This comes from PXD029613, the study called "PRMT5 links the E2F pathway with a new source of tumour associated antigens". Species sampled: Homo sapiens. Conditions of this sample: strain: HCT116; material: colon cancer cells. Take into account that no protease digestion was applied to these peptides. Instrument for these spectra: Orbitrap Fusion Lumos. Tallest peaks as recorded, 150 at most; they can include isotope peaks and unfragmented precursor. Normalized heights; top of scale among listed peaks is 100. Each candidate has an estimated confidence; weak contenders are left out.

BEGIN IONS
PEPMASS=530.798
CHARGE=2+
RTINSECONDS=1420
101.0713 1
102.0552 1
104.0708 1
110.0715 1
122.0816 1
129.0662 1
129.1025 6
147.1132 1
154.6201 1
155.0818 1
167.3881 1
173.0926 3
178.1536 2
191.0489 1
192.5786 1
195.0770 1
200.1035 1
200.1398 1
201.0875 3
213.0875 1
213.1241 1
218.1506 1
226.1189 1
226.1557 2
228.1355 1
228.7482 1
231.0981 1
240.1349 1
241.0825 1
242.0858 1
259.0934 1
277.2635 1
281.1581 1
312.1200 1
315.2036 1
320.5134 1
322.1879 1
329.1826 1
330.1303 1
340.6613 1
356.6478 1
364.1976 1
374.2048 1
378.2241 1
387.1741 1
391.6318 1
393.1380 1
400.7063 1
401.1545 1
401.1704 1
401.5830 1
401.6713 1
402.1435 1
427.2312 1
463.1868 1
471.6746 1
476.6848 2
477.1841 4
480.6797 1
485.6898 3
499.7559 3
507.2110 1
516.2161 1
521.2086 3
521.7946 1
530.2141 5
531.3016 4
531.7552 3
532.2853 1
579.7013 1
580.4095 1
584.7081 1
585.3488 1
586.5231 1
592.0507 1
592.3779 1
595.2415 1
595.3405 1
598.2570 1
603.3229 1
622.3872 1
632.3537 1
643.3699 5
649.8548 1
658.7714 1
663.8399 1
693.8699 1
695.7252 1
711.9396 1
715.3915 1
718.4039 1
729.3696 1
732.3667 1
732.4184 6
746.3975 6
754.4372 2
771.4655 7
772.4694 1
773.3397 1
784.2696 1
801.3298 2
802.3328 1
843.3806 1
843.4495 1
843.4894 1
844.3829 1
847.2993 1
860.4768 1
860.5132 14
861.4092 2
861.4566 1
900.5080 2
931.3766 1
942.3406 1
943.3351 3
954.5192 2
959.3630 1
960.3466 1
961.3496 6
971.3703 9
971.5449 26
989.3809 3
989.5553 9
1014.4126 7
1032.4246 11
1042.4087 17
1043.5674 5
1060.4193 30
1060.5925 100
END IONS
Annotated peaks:
| m/z | ion |
|---|---|
| 218.15 | y(2) +KA |
| 315.20 | y(3) +P |
| 585.35 | y(5) +RN |
| 732.42 | y(6) +F |
| 860.51 | y(7) +K |
| 989.56 | y(8) +E |
| 201.09 | b(2) +AE |
| 329.18 | b(3) +K |
| 632.35 | b(5) +FR |
| 746.40 | b(6) +N |
| 843.45 | b(7) +P |
| 971.54 | b(8) +K |
| 200.14 | y(2)-H2O |
| 715.39 | y(6)-NH3 |
| 843.49 | y(7)-NH3 |
| 729.37 | b(6)-NH3 |
| 954.52 | b(8)-NH3 |
| 173.09 | a(2) |
| 718.40 | a(6) |
| 521.79 | precursor-H2O²⁺ |
| 1060.59 | precursor |
| 102.06 | immonium E |
Call: AEKFRNPKA
Est. probability: 99%
Monoisotopic mass: 1059.5825 Da
Matched intensity: 50%
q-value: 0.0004
Taxon: Homo sapiens
Neutral mass: 1059.581 Da
Residues the ladder does not order: none